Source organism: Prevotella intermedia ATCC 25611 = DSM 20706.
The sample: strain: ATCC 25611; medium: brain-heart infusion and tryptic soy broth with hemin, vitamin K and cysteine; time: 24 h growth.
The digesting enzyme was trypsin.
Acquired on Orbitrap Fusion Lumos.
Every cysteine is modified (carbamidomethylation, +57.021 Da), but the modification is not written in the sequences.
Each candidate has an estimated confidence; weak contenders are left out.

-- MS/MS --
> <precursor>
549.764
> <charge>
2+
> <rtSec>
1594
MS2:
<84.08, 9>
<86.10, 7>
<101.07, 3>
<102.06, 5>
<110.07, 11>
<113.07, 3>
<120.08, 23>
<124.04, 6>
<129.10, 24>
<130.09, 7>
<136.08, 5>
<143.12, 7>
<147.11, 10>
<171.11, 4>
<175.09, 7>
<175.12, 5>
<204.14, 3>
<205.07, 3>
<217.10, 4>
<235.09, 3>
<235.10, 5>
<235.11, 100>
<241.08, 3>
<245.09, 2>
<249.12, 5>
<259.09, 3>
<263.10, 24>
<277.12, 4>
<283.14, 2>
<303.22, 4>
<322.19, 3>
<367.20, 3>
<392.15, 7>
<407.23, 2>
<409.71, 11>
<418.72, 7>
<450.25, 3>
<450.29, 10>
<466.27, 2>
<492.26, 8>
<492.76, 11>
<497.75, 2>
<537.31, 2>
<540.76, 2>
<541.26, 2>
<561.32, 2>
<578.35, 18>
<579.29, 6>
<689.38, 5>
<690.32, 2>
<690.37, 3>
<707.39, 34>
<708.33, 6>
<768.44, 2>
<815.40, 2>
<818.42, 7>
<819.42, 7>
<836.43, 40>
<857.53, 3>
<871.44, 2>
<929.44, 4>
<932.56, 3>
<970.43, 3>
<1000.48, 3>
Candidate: DFEEQFRK (secure, 99%)
Matched intensity: 72% | Bond coverage: 7 of 7
Fragment annotation: 84.08 (Imm-K-NH3), 101.07 (Imm-Q), 102.06 (Imm-E), 120.08 (Imm-F), 129.10 (y1-H2O), 130.09 (y1-NH3), 147.11 (y1), 235.11 (a2), 241.08 (int(EE-H2O)), 245.09 (b2-H2O), 249.12 (int(FE-CO)), 259.09 (int(EE)), 263.10 (b2), 277.12 (int(FE)), 303.22 (y2), 392.15 (b3), 409.71 (y6-H2O^2+), 418.72 (y6^2+), 450.29 (y3), 492.26 (y7^2+), 540.76 (precursor-H2O^2+), 541.26 (precursor-NH3^2+), 561.32 (y4-NH3), 578.35 (y4), 689.38 (y5-H2O), 707.39 (y5), 818.42 (y6-H2O), 836.43 (y6)
Likely interfering peptide: VANDYAVYGK [z=2] - 171.11 (b2), 204.14 (y2), 367.20 (y3), 466.27 (y4), 537.31 (y5), 815.40 (y7), 929.44 (y8), 1000.48 (y9)